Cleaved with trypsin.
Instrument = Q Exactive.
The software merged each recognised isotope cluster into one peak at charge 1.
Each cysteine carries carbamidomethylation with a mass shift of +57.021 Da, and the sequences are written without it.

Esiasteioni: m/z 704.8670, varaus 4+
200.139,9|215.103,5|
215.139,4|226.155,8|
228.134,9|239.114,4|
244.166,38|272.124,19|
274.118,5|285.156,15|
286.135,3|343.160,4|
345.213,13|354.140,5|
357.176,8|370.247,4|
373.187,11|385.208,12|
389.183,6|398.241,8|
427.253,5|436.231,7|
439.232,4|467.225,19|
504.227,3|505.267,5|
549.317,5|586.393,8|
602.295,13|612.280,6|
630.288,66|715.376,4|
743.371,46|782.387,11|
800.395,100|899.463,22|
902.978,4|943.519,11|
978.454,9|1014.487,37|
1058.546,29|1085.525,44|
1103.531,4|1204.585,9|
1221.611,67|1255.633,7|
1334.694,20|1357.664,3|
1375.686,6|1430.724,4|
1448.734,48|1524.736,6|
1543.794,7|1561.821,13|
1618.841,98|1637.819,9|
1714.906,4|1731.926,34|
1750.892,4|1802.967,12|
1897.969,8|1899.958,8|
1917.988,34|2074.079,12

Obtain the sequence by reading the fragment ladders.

Neutral precursor mass: 2815.439 Da, from m/z 704.8670 at charge 4+.

Here is the y series, read from the C-terminus and starting from water plus a proton (19.018):
y2 244.166: +225.148 = maybe K + P; order not shown
y3 345.213: +101.047 = T
y5 586.393: +241.180 = maybe K + L/I; order not shown
y 943.519: +357.126 = an unresolved gap
y 1058.546: +115.027 = D
y 1221.611: +163.065 = Y
y 1334.694: +113.083 = L/I
y 1448.734: +114.040 = N
y 1561.821: +113.087 = L/I
y 1618.841: +57.020 = G
y 1731.926: +113.085 = L/I
y 1802.967: +71.041 = A
y 1917.988: +115.021 = D
y 2074.079: +156.091 = maybe R, or G + V; order not shown
Gap from the last y ion to MH+: 742.37 = an unresolved gap

The b ions, taken from the N-terminus, build up from a proton (1.007):
b2 239.114: +238.107 = maybe H + T; order not shown
b3 354.140: +115.026 = D
b4 467.225: +113.085 = L/I
b5 630.288: +163.063 = Y
b6 743.371: +113.083 = L/I
b7 800.395: +57.024 = G
b8 899.463: +99.068 = V
b9 1014.487: +115.024 = D
b10 1085.525: +71.038 = A
b12 1255.633: +170.108 = maybe A + V, or G + L/I; order not shown

Result: {238.107}DLYLGVDALGLNLYD{357.126}{241.180}T{225.148}, incomplete where a mass is shown. L is written for L/I.

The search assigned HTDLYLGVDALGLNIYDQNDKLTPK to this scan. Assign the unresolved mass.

238.107 Da is HT, whose residues add up to 238.107.
357.126 Da is QND, whose residues add up to 357.128.
241.180 Da is KL, whose residues add up to 241.179.
225.148 Da is PK, whose residues add up to 225.148.
Whole peptide: calculated 2815.439 Da, measured 2815.439.

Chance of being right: 0.99
What each peak is: [(200.139, "internal-LN-28"), (215.103, "internal-VD"), (215.139, "internal-LT"), (226.155, "y2-18"), (228.134, "internal-LN"), (239.114, "b2"), (244.166, "y2"), (272.124, "internal-GVD"), (285.156, "internal-GLN"), (343.160, "internal-GVDA"), (345.213, "y3"), (354.140, "b3"), (357.176, "internal-DALG"), (385.208, "internal-LGVD"), (398.241, "internal-LGLN"), (439.232, "a4"), (467.225, "b4"), (505.267, "internal-DLYL"), (586.393, "y5"), (602.295, "a5"), (612.280, "b5-18"), (630.288, "b5"), (715.376, "a6"), (743.371, "b6"), (782.387, "b7-18"), (800.395, "b7"), (899.463, "b8"), (943.519, "y8"), (1014.487, "b9"), (1058.546, "y9"), (1085.525, "b10"), (1204.585, "y10-17"), (1221.611, "y10"), (1255.633, "b12"), (1334.694, "y11"), (1430.724, "y12-18"), (1448.734, "y12"), (1561.821, "y13"), (1618.841, "y14"), (1714.906, "y15-17"), (1731.926, "y15"), (1802.967, "y16"), (1917.988, "y17"), (2074.079, "y19")]